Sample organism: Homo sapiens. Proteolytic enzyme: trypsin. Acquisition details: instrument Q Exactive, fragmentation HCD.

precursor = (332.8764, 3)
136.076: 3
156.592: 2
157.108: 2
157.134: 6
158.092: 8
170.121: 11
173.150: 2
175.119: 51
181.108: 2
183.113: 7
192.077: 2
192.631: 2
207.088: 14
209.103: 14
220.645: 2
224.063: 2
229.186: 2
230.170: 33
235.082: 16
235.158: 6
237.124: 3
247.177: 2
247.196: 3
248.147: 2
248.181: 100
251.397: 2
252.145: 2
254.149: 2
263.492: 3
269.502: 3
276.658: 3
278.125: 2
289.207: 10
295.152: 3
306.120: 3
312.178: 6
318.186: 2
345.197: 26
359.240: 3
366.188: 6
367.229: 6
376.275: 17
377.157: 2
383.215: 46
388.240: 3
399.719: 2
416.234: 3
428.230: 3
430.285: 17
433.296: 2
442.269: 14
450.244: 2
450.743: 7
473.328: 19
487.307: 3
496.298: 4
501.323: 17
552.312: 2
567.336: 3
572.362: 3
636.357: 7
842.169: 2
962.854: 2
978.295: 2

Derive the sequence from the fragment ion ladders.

The precursor has m/z 332.8764 and charge 3+, which gives a neutral mass of 995.607 Da.

Start at 19.018 (water plus a proton) and follow the y series from the C-terminus:
y1 175.119: +156.101 = R
y2 312.178: +137.059 = H
y3 383.215: +71.037 = A
y4 496.298: +113.083 = L/I
y5 567.336: +71.038 = A
Spacing between the final y ion and MH+: 429.28 = a gap that may be L/I + S, or T + V, after taking off the terminal +229.16 (this step gives no order)

The b ions, taken from the N-terminus, build up from a proton (1.007):
b2 430.285: +429.278 = a gap that may be L/I + S, or T + V, after taking off the terminal +229.16 (this step gives no order)
b3 501.323: +71.038 = A

These steps get as far as [gap 429.278]ALAHR, leaving the gaps open. I and L are not distinguished.

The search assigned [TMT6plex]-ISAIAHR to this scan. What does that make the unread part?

The gap of 429.278 is [TMT6plex]-IS, calculated 429.279.
Peptide mass: 995.608 Da (calculated).

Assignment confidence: highly likely
Labelled peaks: 156.59 = y2++; 157.11 = y1-H2O; 158.09 = y1-NH3; 175.12 = y1; 230.17 = tag ion; 295.15 = y2-NH3; 312.18 = y2; 366.19 = y3-NH3; 383.22 = y3; 430.29 = b2; 473.33 = a3; 496.30 = y4; 501.32 = b3; 567.34 = y5; 636.36 = y6-H2O